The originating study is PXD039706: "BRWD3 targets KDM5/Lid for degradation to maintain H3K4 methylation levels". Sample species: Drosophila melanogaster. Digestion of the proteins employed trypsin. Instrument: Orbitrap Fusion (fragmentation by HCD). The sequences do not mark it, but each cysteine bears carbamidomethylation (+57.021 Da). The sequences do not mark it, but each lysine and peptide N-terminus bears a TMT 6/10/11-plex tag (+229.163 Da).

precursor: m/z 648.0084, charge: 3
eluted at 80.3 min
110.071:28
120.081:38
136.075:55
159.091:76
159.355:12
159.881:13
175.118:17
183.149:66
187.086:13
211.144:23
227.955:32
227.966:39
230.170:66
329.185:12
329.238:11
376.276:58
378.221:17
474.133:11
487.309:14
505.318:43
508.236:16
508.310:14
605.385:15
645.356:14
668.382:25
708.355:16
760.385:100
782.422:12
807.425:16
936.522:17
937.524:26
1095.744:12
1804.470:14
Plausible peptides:
  VMANDWLTNYEK (99%)
Modified residues: only the fixed ones; Calculated monoisotopic mass: 1941.0072 Da; Error: -2.0 ppm; Taxon: Drosophila melanogaster; Observed mass: 1941.003 Da; Order not fixed by the main ion series: M2-N4, W6-T8
Peak labels: {"y1": 376.276, "y2": 505.318, "y3": 668.382, "y4": 782.422, "b1": 329.238, "b4": 645.356, "b5": 760.385, "y2-H2O": 487.309, "Imm-Y": 136.075, "Imm-W": 159.091, "cleaved tag": 230.170}